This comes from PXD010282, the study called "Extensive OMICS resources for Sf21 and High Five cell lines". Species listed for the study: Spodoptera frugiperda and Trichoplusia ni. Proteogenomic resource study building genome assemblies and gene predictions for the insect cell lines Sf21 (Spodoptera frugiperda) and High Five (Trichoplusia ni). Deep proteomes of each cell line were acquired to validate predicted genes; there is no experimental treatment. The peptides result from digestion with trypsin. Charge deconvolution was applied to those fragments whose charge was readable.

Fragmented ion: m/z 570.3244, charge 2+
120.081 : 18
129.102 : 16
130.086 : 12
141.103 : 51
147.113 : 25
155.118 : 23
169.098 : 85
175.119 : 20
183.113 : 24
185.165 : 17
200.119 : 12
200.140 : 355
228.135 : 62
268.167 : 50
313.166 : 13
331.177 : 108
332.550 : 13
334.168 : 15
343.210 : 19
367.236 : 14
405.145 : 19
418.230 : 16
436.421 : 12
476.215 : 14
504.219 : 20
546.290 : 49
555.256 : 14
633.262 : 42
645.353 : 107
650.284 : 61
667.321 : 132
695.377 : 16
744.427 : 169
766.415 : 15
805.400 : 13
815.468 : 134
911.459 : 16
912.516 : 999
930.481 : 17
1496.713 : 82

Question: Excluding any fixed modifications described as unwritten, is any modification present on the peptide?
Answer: None to report.

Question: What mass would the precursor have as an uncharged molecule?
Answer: 1138.634 Da, obtained as 2 × (m/z − 1.00728).

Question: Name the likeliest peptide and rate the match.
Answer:
#1 NLPAVVQEAAK | 0.99

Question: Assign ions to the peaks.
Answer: 129.10 (y1-H2O); 130.09 (y1-NH3); 141.10 (int(PA-CO)); 147.11 (y1); 169.10 (int(PA)); 200.14 (a2); 228.14 (b2); 268.17 (int(PAV)); 367.24 (int(PAVV)); 418.23 (y4); 546.29 (y5); 645.35 (y6); 744.43 (y7); 815.47 (y8); 912.52 (y9)

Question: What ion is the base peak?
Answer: The ion observed at m/z 912.516 is y9. It represents the last 9 residues (PAVVQEAAK), charge 1+.

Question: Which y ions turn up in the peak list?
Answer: y1, y4, y5, y6, y7, y8 and y9.